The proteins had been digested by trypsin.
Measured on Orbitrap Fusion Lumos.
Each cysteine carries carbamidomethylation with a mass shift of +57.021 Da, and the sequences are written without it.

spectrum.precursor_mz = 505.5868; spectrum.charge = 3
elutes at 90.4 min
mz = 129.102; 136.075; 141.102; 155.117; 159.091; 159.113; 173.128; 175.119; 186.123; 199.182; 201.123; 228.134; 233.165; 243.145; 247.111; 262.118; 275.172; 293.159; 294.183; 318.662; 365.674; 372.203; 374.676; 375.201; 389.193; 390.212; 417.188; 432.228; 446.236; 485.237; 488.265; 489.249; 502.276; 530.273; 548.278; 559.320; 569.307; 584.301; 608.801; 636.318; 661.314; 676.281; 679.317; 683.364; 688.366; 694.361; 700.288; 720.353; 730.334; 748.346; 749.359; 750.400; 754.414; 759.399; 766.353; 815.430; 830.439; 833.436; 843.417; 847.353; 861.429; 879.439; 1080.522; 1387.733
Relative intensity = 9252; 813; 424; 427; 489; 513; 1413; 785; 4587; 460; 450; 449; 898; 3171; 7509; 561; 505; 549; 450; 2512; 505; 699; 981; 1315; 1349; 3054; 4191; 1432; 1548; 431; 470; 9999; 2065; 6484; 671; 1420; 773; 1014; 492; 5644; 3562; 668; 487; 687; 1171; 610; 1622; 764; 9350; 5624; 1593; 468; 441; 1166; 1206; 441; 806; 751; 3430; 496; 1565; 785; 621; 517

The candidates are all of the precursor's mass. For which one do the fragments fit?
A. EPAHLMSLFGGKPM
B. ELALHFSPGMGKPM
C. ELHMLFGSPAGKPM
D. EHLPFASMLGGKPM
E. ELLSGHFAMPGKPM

It is A, EPAHLMSLFGGKPM.

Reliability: 99%
What each peak is:
y_5: 489.25
y_2: 247.11
b_5-H2O: 530.27
y_6: 636.32
b_7-H2O: 748.35
internal-GK: 186.12
b_4-H2O: 417.19
b_6-H2O: 661.31
internal-GGK: 243.15
internal-FGGK: 390.21
y_6++: 318.66
b_8-H2O: 861.43
y_4: 432.23
internal-SL-CO: 173.13
y_3: 375.20
b_7: 766.35
b_7-H2O++: 374.68
b_8: 879.44
b_5: 548.28
internal-FGG: 262.12
b_6: 679.32
internal-SL: 201.12